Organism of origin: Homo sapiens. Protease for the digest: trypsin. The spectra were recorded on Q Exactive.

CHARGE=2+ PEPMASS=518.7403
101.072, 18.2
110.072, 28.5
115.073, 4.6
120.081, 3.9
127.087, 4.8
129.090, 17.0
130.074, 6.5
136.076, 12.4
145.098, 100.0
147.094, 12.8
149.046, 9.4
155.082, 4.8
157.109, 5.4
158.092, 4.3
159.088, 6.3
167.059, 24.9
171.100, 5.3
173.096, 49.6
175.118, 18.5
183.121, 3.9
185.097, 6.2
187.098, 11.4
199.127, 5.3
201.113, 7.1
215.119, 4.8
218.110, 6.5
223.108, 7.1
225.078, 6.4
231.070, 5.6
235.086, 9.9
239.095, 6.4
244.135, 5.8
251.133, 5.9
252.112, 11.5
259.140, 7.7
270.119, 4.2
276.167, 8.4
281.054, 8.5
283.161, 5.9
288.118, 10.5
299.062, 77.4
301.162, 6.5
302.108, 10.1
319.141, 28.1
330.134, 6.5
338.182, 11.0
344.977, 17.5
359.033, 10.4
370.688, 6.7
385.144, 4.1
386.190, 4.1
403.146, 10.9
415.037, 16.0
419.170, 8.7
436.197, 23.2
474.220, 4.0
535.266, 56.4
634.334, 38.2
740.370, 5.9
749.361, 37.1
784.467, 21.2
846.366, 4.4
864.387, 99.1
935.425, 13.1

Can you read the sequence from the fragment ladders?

Charge 2+ and m/z 518.7403 put the neutral mass of the precursor at 1035.466 Da.

From the C-terminus, the y series, with water plus one proton (19.018) as its origin:
y1 175.118: +156.100 = R
y2 276.167: +101.049 = T
y3 436.197: +160.030 = C(+57.02)
y4 535.266: +99.069 = V
y5 634.334: +99.068 = V
y6 749.361: +115.027 = D
y7 864.387: +115.026 = D
y8 935.425: +71.038 = A
From the last y ion to the whole peptide (MH+): 101.05 = T

b series | from N-terminus | start H+ (1.007):
b(n) 288.118: +287.111 = tentatively T + W, order unknown
b(n) 403.146: +115.028 = D

Result: TADDVVC[+57.0215]TR, 1035.466 Da (calculated).

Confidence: very strong
Peak annotations: 145.098 = a2+, 155.082 = b2-H2O+, 157.109 = y1-H2O+, 158.092 = y1-NH3+, 175.118 = y1+, 259.140 = y2-NH3+, 276.167 = y2+, 288.118 = b3+, 403.146 = b4+, 419.170 = y3-NH3+, 436.197 = y3+, 535.266 = y4+, 634.334 = y5+, 749.361 = y6+, 864.387 = y7+, 935.425 = y8+